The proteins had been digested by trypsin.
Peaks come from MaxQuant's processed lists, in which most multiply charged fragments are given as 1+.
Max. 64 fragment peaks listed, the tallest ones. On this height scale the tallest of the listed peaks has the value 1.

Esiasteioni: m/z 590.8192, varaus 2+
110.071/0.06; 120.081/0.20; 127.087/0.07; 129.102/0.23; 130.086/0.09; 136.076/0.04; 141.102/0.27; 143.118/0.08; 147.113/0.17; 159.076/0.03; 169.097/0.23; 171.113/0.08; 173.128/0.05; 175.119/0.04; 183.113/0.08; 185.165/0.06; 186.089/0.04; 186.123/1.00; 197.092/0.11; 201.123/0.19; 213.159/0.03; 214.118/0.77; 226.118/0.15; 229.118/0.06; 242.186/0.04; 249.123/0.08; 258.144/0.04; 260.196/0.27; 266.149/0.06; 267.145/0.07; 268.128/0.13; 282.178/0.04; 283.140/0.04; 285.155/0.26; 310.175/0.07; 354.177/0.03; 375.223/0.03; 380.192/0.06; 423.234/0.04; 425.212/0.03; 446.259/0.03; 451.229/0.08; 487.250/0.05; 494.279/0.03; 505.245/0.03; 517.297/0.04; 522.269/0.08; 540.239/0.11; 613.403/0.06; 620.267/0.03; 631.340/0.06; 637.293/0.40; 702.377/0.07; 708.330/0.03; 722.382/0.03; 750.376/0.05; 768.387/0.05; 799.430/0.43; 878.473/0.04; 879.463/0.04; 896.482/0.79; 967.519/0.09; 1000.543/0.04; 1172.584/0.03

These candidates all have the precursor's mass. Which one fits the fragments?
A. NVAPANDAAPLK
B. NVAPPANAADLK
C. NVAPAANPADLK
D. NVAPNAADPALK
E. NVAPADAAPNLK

Option B, NVAPPANAADLK. Matched b and y ions: 7 for A, 12 for B, 9 for C, 7 for D and 7 for E.

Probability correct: 99%
Labelled peaks:
m/z 129.102: y1-H2O
m/z 130.086: y1-NH3
m/z 141.102: internal AP-CO
m/z 143.118: internal VA-CO
m/z 147.113: y1
m/z 169.097: internal AP
m/z 171.113: internal VA
m/z 186.089: internal AN
m/z 186.123: a2
m/z 197.092: b2-NH3
m/z 201.123: internal DL-CO
m/z 214.118: b2
m/z 229.118: internal DL
m/z 242.186: y2-H2O
m/z 260.196: y2
m/z 266.149: internal APP
m/z 267.145: b3-H2O
m/z 268.128: b3-NH3
m/z 283.140: internal PAN
m/z 285.155: b3
m/z 354.177: internal PANA
m/z 375.223: y3
m/z 380.192: internal PPAN
m/z 425.212: internal PANAA
m/z 446.259: y4
m/z 451.229: internal PPANA
m/z 517.297: y5
m/z 522.269: internal PPANAA
m/z 540.239: internal PANAAD
m/z 631.340: y6
m/z 702.377: y7
m/z 799.430: y8
m/z 878.473: y9-H2O
m/z 879.463: y9-NH3
m/z 896.482: y9
m/z 967.519: y10